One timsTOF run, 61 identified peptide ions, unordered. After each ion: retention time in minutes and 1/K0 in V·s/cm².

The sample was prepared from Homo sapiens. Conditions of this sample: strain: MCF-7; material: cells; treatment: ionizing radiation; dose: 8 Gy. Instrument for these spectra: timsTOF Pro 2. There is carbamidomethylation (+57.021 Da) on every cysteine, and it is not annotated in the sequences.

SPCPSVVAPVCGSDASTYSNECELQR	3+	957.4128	37.7	1.050
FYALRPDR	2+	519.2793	12.8	0.864
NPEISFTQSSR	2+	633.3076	18.8	0.936
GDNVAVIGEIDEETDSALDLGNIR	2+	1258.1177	78.0	1.300
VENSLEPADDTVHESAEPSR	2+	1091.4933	16.1	1.186
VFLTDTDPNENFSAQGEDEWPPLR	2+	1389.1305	69.1	1.346
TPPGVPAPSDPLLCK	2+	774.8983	42.9	1.045
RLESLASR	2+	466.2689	5.0	0.835
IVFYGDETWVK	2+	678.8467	49.7	0.996
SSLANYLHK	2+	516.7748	14.0	0.866
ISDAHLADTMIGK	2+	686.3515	23.6	1.006
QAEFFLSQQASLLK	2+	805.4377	59.3	1.109
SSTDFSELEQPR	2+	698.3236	25.4	0.968
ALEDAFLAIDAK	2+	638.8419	57.0	0.973
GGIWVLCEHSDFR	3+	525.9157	45.3	0.821
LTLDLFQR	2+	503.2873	53.5	0.852
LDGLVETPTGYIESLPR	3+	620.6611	64.4	0.887
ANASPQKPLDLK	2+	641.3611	8.6	0.981
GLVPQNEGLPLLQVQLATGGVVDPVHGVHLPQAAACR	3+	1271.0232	78.0	1.176
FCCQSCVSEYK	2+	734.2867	12.1	0.998
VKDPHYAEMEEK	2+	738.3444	5.7	1.019
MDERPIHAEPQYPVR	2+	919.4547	15.5	1.118
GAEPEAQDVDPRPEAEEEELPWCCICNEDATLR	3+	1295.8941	60.1	1.110
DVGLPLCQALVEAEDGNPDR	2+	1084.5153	71.8	1.205
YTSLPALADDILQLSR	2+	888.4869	82.8	1.139
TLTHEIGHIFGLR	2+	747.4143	42.5	1.072
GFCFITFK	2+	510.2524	55.0	0.837
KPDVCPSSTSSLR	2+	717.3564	7.2	0.985
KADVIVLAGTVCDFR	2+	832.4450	47.5	1.083
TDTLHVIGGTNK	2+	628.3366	10.8	0.952
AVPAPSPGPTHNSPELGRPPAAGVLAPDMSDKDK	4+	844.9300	33.1	1.124
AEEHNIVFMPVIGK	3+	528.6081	46.4	0.832
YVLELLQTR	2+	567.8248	50.3	0.908
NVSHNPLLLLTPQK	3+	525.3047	42.1	0.845
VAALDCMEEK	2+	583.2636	17.1	0.922
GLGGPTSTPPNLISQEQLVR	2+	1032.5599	50.8	1.192
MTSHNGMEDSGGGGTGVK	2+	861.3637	5.0	1.062
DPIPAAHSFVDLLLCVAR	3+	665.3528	84.8	0.876
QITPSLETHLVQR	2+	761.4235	26.7	1.067
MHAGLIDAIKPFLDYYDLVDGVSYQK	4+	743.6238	83.5	0.885
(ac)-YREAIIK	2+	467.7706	18.0	0.828
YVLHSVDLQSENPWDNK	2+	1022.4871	42.9	1.218
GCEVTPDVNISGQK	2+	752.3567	21.4	0.999
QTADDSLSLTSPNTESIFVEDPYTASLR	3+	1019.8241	75.7	1.070
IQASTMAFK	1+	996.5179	17.6	0.880
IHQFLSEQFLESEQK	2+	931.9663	40.3	1.158
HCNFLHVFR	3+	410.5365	20.4	0.780
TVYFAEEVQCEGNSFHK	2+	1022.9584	34.9	1.218
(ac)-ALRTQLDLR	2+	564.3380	43.8	0.919
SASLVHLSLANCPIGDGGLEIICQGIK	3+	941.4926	75.7	1.072
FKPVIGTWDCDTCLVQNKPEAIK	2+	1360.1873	46.0	1.346
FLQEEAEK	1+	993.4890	8.5	1.115
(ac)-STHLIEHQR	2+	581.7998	9.0	0.921
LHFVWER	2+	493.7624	30.0	0.854
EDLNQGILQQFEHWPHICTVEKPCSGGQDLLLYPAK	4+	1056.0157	75.7	1.019
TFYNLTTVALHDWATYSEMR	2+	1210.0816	77.7	1.338
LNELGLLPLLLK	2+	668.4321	83.2	0.981
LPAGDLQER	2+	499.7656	10.5	0.832
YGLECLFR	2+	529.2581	51.2	0.868
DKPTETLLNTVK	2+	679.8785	25.2	1.002
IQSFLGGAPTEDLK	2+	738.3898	43.7	1.016